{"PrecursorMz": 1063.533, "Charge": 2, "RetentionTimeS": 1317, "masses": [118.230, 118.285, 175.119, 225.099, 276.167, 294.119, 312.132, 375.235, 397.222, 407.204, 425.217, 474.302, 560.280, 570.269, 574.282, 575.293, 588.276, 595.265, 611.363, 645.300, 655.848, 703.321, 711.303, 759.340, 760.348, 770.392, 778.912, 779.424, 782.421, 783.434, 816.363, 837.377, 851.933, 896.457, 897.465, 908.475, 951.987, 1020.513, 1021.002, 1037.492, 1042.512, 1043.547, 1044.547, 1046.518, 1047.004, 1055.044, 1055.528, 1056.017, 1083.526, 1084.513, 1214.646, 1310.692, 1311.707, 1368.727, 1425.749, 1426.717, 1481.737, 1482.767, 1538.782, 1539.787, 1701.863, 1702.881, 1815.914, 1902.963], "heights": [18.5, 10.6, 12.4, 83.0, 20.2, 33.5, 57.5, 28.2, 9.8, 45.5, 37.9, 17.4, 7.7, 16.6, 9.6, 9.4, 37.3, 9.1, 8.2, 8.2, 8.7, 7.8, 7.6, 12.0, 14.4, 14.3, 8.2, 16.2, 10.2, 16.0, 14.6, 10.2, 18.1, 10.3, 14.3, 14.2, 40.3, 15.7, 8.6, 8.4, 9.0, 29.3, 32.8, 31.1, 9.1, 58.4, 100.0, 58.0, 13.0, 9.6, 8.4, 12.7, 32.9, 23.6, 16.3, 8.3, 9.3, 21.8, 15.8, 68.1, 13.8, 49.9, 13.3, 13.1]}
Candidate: SHSIYGGGGPGIFNGNHVVTR
Chance of being right: 0.99
Mods: none
Monoisotopic mass: 2125.0453 Da
Intensity explained: 50%
Bond coverage: 15 of 20
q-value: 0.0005
Source protein: Methyl-coenzyme M reductase subunit beta (mcrB, Q6LWZ9)
Organism: Methanococcus maripaludis
Neutral mass: 2125.051 Da
Termini: one end was not made by the enzyme
Residues whose order the peaks leave open: S1-H2, P10-I12, G15-N16
Fragment matches:
1055.53,a12+
225.10,b2+
312.13,b3+
407.20,b4-H2O+
425.22,b4+
588.28,b5+
294.12,b3-H2O+
1044.55,y9+ M+1
1043.55,y9+
375.24,y3+
276.17,y2+
474.30,y4+
570.27,b5-H2O+
1538.78,y16+
816.36,b9+
1701.86,y17+
1083.53,b12+
1310.69,y12+
175.12,y1+
759.34,b8+
896.46,y8+
782.42,y7+
397.22,a4+
1481.74,y15+
655.85,y12++
611.36,y5+
645.30,b6+
560.28,a5+

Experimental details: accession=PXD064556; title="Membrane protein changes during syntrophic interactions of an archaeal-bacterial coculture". The study covers Nitratidesulfovibrio vulgaris str. Hildenborough and Methanococcus maripaludis S2. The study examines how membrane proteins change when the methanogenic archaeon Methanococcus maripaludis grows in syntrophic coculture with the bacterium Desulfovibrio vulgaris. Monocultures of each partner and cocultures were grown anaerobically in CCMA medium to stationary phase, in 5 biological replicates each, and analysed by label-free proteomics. Sample details: treatment: monoculture; material: whole cells; medium: CCMA medium, anaerobic, 37 °C; time: stationary phase. Enzymatic digestion was performed using trypsin. Measured on Orbitrap Exploris 480 (HCD).